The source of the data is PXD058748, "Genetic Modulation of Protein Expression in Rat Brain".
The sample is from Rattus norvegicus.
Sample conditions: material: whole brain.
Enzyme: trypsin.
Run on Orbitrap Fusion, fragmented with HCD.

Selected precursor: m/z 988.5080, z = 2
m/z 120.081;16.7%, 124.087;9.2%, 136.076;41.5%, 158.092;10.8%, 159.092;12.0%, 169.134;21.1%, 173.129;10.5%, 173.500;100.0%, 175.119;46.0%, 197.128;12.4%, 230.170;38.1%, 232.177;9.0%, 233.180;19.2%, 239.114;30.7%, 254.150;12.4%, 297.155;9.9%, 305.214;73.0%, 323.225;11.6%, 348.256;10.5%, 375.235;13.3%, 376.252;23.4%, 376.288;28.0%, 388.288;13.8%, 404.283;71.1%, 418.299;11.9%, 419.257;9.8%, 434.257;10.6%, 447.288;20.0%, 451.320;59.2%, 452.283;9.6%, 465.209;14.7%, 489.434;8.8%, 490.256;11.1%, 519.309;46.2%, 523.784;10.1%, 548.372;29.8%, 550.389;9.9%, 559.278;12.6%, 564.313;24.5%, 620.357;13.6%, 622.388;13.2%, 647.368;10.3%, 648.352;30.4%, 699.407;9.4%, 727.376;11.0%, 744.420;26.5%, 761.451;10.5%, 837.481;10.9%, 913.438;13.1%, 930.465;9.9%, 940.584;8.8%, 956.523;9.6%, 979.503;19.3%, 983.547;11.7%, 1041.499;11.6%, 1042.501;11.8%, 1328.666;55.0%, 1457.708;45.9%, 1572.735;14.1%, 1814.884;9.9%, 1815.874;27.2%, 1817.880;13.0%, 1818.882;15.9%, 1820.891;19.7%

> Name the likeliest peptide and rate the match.
[TMTpro]-VDEPFSC[Carbamidomethyl]SYVLSIR - secure

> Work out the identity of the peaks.
175.119	y1+
375.235	y3+
837.481	y7+
1328.666	y11+
1457.708	y12+
1572.735	y13+
404.283	b1+
519.309	b2+
648.352	b3+
979.503	b6+
158.092	y1-NH3+
490.256	y8-H2O++
376.288	a1+
620.357	a3+
120.081	imm F
136.076	imm Y
305.214	tag ion

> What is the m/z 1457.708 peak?
The ion observed at m/z 1457.708 is y12+. It represents the last 12 residues (EPFSCSYVLSIR), charge 1+.